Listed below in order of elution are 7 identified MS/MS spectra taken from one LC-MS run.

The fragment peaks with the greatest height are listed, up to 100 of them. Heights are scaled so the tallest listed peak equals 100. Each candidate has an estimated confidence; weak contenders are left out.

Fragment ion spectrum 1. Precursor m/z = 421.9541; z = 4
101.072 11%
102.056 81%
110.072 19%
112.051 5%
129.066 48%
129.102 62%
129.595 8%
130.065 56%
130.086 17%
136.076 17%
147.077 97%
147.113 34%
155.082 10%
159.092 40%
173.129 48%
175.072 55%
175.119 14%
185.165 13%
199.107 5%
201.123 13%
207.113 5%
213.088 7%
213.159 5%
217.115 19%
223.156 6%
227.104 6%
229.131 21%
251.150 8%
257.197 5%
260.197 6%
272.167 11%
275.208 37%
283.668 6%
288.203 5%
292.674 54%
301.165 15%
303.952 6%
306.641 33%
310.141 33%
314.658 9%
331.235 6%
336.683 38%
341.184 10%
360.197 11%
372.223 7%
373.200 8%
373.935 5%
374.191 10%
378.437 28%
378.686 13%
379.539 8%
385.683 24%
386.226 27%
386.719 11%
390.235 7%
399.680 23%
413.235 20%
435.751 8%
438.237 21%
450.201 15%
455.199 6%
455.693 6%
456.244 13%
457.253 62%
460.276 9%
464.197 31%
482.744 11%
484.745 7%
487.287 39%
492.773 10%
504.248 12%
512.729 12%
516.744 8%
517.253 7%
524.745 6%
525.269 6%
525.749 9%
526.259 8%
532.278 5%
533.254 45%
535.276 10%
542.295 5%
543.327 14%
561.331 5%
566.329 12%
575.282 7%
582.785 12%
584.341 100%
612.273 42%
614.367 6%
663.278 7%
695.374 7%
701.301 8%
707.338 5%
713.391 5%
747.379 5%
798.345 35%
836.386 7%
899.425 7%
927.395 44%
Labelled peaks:
- y(5), 584.341
- a(2), 147.077
- imm(E), 102.056
- y(1)-H2O, 129.102
- b(2), 175.072
- y(5)²⁺, 292.674
- y(13)³⁺, 533.254
- internal PERND, 612.273
- imm(W), 159.092
- y(4), 487.287
- y(2), 275.208
- y(1), 147.113
- internal PPD, 310.141
- y(12)⁴⁺, 378.437
- internal PPDK, 438.237
- y(1)-NH3, 130.086
- y(12)⁴⁺ isotope, 378.686
- y(12)³⁺, 504.248
- y(5)-H2O, 566.329
- internal PDK, 341.184
- y(2)-NH3²⁺, 129.595
- y(6)-H2O, 695.374
- y(3)-H2O, 372.223
- y(3), 390.235
- y(5)-H2O²⁺, 283.668
- y(6), 713.391
- y(11)²⁺, 707.338
- y(2)-H2O, 257.197
What it could be:
  SSPERNDWEPPDKK	secure

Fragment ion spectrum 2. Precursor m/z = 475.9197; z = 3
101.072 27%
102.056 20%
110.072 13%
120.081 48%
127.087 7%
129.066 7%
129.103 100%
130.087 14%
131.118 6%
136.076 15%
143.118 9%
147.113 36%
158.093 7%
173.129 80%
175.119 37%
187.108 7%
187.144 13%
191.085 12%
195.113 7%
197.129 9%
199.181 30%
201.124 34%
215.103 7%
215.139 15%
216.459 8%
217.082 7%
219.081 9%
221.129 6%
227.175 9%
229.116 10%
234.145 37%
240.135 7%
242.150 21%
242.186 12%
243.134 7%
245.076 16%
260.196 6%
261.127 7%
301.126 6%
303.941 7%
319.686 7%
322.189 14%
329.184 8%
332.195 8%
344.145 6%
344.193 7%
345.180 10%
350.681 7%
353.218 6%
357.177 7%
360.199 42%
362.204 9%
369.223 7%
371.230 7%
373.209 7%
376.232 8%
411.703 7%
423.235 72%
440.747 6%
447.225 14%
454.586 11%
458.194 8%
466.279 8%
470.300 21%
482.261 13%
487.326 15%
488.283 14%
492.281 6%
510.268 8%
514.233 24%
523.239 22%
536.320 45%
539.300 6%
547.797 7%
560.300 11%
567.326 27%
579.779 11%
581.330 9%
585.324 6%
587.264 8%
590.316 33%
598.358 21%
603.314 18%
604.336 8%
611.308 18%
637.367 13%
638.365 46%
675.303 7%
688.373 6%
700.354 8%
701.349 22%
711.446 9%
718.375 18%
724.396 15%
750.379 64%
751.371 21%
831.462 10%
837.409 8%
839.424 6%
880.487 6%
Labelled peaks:
- y(1)-H2O, 129.103
- y(5), 638.365
- y(1), 147.113
- y(4), 567.326
- imm(E), 102.056
- b(6)-CH4SO, 611.308
- imm(Y), 136.076
- y(1)-NH3, 130.087
- b(5)-CH4SO, 482.261
- a(2), 191.085
- precursor-CH4SO³⁺, 454.586
- b(2), 219.081
- y(10)²⁺, 604.336
- y(6)²⁺, 376.232
- y(3), 466.279
- b(6), 675.303
- y(5)²⁺, 319.686
- y(9)²⁺, 547.797
- y(7)²⁺, 440.747
- y(7), 880.487
What it could be:
  M(ox)ALDVEIATYRK	probable

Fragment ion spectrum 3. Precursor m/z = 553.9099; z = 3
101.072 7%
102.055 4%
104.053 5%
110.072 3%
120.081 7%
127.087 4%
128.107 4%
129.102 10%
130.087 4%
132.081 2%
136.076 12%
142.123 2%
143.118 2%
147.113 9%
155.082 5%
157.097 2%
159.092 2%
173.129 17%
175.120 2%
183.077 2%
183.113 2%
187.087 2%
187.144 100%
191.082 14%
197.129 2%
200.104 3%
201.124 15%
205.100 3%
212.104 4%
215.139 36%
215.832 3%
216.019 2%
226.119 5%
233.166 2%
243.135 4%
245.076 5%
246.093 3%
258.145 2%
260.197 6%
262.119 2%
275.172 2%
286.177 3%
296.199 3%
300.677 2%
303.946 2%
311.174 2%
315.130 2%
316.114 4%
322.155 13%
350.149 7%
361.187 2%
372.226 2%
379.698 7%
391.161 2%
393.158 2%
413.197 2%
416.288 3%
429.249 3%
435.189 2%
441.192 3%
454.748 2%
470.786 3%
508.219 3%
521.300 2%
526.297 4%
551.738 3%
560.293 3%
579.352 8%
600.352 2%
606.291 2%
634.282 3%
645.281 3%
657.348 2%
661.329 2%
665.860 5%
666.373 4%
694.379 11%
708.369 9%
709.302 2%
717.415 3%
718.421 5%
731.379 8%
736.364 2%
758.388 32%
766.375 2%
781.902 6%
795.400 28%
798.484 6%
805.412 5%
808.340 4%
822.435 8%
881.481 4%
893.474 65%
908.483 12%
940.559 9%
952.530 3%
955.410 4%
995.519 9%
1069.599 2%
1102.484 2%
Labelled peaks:
- a(2), 215.139
- imm(Y), 136.076
- y(1)-H2O, 129.102
- y(1), 147.113
- imm(F), 120.081
- y(6), 808.340
- y(7), 955.410
- y(1)-NH3, 130.087
- b(2), 243.135
- imm(E), 102.055
- imm(H), 110.072
- y(4), 508.219
- y(5), 645.281
- y(8)²⁺, 551.738
- y(11)²⁺, 709.302
- y(8), 1102.484
What it could be:
  LEDEAFFYHSNC(cam)K	probable
Probably mixed in: TIAQDYGVLK, charge 2, m/z 554.31; its peaks: y(2) 260.197, b(3) 286.177, y(4) 416.288, y(5) 579.352, y(6) 694.379, y(7) 822.435, y(8) 893.474

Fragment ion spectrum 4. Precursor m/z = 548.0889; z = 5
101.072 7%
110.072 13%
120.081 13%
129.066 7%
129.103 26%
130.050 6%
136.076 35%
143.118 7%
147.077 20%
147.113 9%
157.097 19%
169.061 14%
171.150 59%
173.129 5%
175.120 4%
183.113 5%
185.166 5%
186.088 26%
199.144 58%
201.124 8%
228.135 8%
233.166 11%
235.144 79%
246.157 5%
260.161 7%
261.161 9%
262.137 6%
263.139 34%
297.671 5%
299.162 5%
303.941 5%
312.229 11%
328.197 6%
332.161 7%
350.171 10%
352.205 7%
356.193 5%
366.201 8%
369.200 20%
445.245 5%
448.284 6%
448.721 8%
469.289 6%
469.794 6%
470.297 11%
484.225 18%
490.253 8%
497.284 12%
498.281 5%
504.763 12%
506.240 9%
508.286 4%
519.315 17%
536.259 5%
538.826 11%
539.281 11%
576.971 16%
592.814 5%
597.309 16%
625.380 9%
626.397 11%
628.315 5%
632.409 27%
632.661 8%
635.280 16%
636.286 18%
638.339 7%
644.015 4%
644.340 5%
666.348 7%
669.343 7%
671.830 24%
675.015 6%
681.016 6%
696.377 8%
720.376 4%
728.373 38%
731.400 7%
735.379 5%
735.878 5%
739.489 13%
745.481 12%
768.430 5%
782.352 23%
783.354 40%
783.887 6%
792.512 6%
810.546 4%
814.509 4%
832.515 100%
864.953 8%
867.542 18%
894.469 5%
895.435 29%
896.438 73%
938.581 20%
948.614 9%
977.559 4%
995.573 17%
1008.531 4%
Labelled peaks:
- y(3), 369.200
- y(4), 484.225
- y(5), 597.309
- b(15)³⁺, 576.971
- imm(F), 120.081
- imm(H), 110.072
- b(5), 497.284
- y(9)²⁺, 504.763
- b(14)³⁺, 539.281
- b(13)³⁺, 490.253
- b(15)²⁺, 864.953
- y(6), 696.377
- b(7)²⁺, 366.201
- b(17)³⁺, 638.339
- b(7), 731.400
- imm(Q), 101.072
- y(17)³⁺, 669.343
- b(12)²⁺, 666.348
- b(18)³⁺, 681.016
- a(5), 469.289
- b(6)²⁺, 297.671
- b(11)²⁺, 592.814
- y(5)²⁺, 299.162
- y(1), 175.120
- y(9), 1008.531
What it could be:
  SRPGVPHPDIQFHFLPSQVIDHGR	secure
Probably mixed in: VVLFEMEAR, charge 2, m/z 547.29; its peaks: b(2) 199.144, y(2) 246.157, b(3) 312.229, y(4) 506.240, y(5) 635.280, y(6) 782.352, y(7) 895.435

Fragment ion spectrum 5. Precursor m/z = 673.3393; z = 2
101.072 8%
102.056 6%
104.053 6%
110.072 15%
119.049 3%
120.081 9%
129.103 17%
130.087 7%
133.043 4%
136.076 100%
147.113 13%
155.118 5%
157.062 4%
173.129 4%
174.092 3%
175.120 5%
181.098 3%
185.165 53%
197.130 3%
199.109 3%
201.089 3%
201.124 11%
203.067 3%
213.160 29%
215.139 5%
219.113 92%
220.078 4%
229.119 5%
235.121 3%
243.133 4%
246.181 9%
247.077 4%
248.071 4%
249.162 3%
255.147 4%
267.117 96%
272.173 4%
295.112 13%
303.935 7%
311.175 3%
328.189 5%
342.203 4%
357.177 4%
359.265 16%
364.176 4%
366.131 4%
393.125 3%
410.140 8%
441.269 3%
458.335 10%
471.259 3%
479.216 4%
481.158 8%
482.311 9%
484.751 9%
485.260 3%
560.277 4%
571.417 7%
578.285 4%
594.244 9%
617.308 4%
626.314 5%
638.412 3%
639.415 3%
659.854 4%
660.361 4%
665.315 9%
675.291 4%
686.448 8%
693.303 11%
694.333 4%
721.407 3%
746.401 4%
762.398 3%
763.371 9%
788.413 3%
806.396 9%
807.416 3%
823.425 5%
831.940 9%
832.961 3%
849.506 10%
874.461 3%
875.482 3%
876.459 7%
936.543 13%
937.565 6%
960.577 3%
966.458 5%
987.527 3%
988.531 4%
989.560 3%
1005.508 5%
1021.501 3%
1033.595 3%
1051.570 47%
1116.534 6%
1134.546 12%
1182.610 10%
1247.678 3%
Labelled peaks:
- imm(Y), 136.076
- a(2), 267.117
- y(9), 1051.570
- y(1)-H2O, 129.103
- y(3), 359.265
- y(8), 936.543
- y(1), 147.113
- b(2), 295.112
- y(10), 1182.610
- y(7), 849.506
- y(4), 458.335
- y(2), 246.181
- y(6), 686.448
- b(3), 410.140
- internal DSYD, 481.158
- y(1)-NH3, 130.087
- y(5), 571.417
- imm(M), 104.053
- internal DIV, 328.189
- internal DSY, 366.131
- internal SYDI, 479.216
- internal DIVL, 441.269
What it could be:
  YMDSYDIVLVK	secure

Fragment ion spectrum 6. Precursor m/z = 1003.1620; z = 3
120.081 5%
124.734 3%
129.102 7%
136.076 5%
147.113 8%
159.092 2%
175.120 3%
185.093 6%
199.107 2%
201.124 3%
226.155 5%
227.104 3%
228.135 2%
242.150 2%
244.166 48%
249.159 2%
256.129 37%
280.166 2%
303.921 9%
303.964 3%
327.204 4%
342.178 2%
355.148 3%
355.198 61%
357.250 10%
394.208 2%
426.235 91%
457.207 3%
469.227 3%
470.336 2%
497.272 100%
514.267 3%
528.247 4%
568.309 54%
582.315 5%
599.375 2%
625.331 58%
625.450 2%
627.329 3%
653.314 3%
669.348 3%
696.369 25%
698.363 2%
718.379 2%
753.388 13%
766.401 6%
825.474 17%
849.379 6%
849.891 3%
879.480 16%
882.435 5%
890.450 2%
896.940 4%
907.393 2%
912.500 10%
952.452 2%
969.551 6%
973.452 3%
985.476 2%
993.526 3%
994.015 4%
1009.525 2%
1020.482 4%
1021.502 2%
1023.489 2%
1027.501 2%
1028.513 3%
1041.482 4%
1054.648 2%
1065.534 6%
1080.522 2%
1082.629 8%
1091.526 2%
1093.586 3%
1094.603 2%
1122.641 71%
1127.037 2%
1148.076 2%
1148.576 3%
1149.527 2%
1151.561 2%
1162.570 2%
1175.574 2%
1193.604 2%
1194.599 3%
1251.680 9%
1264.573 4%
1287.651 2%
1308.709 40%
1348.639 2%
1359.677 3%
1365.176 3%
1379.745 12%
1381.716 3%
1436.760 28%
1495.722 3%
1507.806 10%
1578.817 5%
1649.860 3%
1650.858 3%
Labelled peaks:
- b(11), 1082.629
- y(14)²⁺, 849.379
- b(10), 969.551
- imm(Y), 136.076
- imm(F), 120.081
- y(8), 1020.482
- y(1), 175.120
- y(7), 907.393
- y(9), 1091.526
What it could be:
  RVISTGVQAGIPMPC(cam)FTTALSFYDGYR	probable

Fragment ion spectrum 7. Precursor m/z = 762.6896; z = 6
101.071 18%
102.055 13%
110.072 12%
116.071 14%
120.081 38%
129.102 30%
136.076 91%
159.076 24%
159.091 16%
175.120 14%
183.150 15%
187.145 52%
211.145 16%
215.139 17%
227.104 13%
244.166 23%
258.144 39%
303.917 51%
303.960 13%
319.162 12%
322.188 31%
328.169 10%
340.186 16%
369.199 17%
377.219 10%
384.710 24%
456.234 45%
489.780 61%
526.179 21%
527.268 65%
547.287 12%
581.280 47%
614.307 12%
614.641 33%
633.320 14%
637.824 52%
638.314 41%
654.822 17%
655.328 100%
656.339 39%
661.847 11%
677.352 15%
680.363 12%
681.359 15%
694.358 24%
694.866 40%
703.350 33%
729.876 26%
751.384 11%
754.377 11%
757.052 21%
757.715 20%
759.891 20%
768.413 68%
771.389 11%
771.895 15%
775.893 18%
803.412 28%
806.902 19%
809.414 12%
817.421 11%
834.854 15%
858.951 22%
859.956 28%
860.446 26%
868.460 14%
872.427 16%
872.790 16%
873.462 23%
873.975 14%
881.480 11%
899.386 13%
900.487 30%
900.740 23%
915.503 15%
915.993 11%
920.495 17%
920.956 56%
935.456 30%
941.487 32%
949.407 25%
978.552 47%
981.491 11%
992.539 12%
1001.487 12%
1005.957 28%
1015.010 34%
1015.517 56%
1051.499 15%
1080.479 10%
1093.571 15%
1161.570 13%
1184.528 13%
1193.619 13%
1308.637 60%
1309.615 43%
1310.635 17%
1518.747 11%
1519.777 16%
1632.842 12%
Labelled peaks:
- imm(Y), 136.076
- b(10)²⁺, 637.824
- b(9)²⁺, 581.280
- b(11)²⁺ isotope, 694.866
- imm(F), 120.081
- y(1)-H2O, 129.102
- b(7), 935.456
- y(17)²⁺, 1005.957
- y(16)²⁺, 949.407
- b(11)²⁺, 694.358
- y(2), 244.166
- b(12)²⁺, 775.893
- imm(Q), 101.071
- y(14)²⁺, 834.854
- b(9), 1161.570
- imm(E), 102.055
- imm(H), 110.072
What it could be:
  RHPYFYAPELLYYAEQYNEILTQC(cam)C(cam)AEADKESC(cam)LTPK	probable

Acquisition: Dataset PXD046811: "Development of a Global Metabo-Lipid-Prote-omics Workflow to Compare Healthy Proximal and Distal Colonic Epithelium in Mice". Derived from Mus musculus. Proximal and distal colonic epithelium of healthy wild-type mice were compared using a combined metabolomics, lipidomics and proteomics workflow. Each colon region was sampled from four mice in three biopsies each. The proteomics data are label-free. Sample details: genotype: wild type; health: healthy. Protein cleavage by trypsin. Instrument: Q Exactive HF-X, HCD.